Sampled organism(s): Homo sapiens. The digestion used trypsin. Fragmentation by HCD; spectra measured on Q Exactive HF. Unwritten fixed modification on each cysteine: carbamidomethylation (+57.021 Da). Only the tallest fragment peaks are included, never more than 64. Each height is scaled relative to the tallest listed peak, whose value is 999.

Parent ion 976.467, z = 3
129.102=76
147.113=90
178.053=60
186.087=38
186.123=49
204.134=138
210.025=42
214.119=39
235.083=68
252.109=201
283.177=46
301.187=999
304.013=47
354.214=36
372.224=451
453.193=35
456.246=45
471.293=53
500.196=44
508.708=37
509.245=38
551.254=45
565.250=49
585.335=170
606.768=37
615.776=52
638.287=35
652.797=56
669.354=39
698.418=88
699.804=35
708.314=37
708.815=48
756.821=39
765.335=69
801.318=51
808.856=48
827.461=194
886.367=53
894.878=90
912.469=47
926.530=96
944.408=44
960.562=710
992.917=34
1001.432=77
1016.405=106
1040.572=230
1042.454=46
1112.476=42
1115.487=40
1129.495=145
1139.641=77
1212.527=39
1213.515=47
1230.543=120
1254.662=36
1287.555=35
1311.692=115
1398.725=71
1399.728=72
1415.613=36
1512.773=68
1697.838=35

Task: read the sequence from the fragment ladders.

Since the precursor at m/z 976.467 has charge 3+, its neutral mass is 2926.379 Da.

Reading from the C-terminal end, the y series starts at water plus a proton (19.018):
y1 147.113: +128.095 = K
y2 204.134: +57.021 = G
y3 301.187: +97.053 = P
y4 372.224: +71.037 = A
y5 471.293: +99.069 = V
y6 585.335: +114.042 = N
y7 698.418: +113.083 = L/I
y8 827.461: +129.043 = E
y9 926.530: +99.069 = V
y10 1040.572: +114.042 = N
y11 1139.641: +99.069 = V
y12 1254.662: +115.021 = D
y13 1311.692: +57.030 = G
y14 1398.725: +87.033 = S
y15 1512.773: +114.048 = N
y17 1697.838: +185.065 = a gap, perhaps A + N, or G + Q
The whole peptide (MH+) lies 1229.55 above the last y ion, matching an unresolved gap

Reading the b ions from the N-terminus, with a proton (1.007) as the start:
b2 252.109: +251.102 = a gap, perhaps H + N
b4 509.245: +257.136 = a gap, perhaps A + W, or E + K, or R + T
b5 638.287: +129.042 = E
b6 801.318: +163.031 = M(+31.99)
b8 1016.405: +215.087 = a gap, perhaps N + T, or Q + S
b9 1129.495: +113.090 = L/I
b10 1230.543: +101.048 = T
b11 1287.555: +57.012 = G
b12 1415.613: +128.058 = Q

Together the steps give [251.102 Da][257.136 Da]EM(diox)[215.087 Da]LTGQNSGDVNVELNVAPGK, with each open stretch written as its mass. I and L are not distinguished.

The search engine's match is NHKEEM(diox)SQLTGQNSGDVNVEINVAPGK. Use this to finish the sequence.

251.102: NH, 251.102 by calculation
257.136: KE, 257.138 by calculation
215.087: SQ, 215.091 by calculation
The whole peptide comes to 2926.373 Da, against 2926.379 measured.

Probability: 0.90
Assigned peaks: y1-H2O = 129.102, y1 = 147.113, GQ internal = 186.087, y2-H2O = 186.123, y2 = 204.134, VN internal = 214.119, b2-NH3 = 235.083, b2 = 252.109, y3-H2O = 283.177, y3 = 301.187, y4-H2O = 354.214, y4 = 372.224, NVEI internal = 456.246, y5 = 471.293, b8-NH3++ = 500.196, b8++ = 508.708, b4 = 509.245, b9++ = 565.250, y6 = 585.335, b10-H2O++ = 606.768, b10++ = 615.776, b5 = 638.287, y7 = 698.418, b12-NH3++ = 699.804, b12++ = 708.314, b12++ iso1 = 708.815, b13-NH3++ = 756.821, b13++ = 765.335, b6 = 801.318, b14++ = 808.856, y8 = 827.461, b16-NH3++ = 886.367, b16++ = 894.878, y9 = 926.530, b17++ = 944.408, b18-NH3++ = 992.917, b18++ = 1001.432, b8 = 1016.405, y10 = 1040.572, b19-NH3++ = 1042.454, b9-NH3 = 1112.476, b20++ = 1115.487, b9 = 1129.495, y11 = 1139.641, b10-H2O = 1212.527, b10-NH3 = 1213.515, b10 = 1230.543, y12 = 1254.662, b11 = 1287.555, y13 = 1311.692, y14 = 1398.725, y14 iso1 = 1399.728, b12 = 1415.613, y15 = 1512.773, y17 = 1697.838